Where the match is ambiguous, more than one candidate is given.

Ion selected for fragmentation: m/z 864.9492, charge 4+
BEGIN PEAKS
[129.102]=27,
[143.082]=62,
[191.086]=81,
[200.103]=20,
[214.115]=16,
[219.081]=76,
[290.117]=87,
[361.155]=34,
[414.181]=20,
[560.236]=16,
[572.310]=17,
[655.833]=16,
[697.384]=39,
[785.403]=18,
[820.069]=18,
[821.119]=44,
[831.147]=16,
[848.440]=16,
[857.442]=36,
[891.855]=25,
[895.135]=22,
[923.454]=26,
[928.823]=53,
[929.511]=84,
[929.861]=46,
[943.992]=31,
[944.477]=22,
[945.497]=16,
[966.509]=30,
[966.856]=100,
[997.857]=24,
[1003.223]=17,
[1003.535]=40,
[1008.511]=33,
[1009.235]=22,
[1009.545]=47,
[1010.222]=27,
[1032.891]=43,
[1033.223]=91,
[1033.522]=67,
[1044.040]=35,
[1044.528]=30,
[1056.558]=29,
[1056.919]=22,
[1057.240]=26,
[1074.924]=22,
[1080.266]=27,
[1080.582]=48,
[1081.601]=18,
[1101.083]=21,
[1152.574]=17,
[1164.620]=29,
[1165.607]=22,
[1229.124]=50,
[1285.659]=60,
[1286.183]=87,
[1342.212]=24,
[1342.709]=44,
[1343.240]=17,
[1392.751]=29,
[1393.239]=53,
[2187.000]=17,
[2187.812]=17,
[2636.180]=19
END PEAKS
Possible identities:
1. SMAAAQLTILEQIAEHINEIKTKTDTMTQAR (very likely)
Mods: none | Calculated mass: 3455.7752 Da | Error: -2.2 ppm | Intensity explained: 50% | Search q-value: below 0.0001
Fragment matches:
1033.223 → y27+++ isotope
290.117 → b3
191.086 → a2
219.081 → b2
1033.522 → y9-H2O
143.082 → internal AA
1285.659 → y22++
928.823 → y24+++
1229.124 → y21++
1342.709 → y23++ isotope
1032.891 → y27+++
697.384 → y12++
857.442 → y22+++
1044.040 → y18++
361.155 → b4
1008.511 → y17++
943.992 → y16++
966.509 → y25+++
1164.620 → y20++
1056.558 → y28+++
1392.751 → y24++
1342.212 → y23++
895.135 → y23+++
414.181 → b5-H2O
200.103 → internal AQ
1152.574 → y10

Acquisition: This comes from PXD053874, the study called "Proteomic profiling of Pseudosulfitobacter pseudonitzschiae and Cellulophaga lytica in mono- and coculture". Species listed for the study: Cellulophaga lytica and Pseudosulfitobacter pseudonitzschiae. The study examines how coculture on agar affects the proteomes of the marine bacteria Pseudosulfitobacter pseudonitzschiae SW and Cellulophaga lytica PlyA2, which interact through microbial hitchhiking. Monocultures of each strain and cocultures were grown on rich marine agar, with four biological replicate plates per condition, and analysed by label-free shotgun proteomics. Experimental condition: material: cells from agar colonies; medium: RMAR agar (1.2% agar). Digestion: trypsin. Peptides were fragmented with HCD and the spectra were recorded on Orbitrap Exploris 480.